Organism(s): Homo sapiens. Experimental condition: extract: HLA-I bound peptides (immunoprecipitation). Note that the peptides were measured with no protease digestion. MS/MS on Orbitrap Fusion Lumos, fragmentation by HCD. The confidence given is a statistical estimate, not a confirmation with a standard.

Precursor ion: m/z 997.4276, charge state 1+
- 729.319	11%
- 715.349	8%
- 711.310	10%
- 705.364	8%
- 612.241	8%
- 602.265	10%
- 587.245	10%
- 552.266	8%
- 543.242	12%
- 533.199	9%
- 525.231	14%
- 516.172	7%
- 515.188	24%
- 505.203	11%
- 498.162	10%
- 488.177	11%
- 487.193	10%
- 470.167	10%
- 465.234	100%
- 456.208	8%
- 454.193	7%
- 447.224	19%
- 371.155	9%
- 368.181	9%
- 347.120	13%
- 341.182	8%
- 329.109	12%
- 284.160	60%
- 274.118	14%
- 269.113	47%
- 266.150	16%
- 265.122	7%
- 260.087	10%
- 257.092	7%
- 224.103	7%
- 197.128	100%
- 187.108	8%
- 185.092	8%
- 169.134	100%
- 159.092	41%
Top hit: WSDGSPVSY
Match probability: 99%
Runners-up: none
Modifications: none
Precursor mass error: +1.5 ppm
Matched intensity: 52%
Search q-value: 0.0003
From protein: Macrophage mannose receptor 1 (MRC1, P22897)
Position in protein: 728-736
Precursor neutral mass: 996.420 Da
Order not fixed by the main ion series: W1-S2, D3-G4, S8-Y9
Explained peaks: [(269.113, "y2"), (368.181, "y3"), (465.234, "y4"), (552.266, "y5"), (274.118, "b2"), (533.199, "b5"), (729.319, "b7"), (447.224, "y4-H2O"), (515.188, "b5-H2O"), (612.241, "b6-H2O"), (711.310, "b7-H2O"), (505.203, "a5"), (260.087, "int SDG"), (266.150, "int SPV-H2O"), (284.160, "int SPV"), (341.182, "int GSPV"), (347.120, "int SDGS"), (159.092, "W immonium")]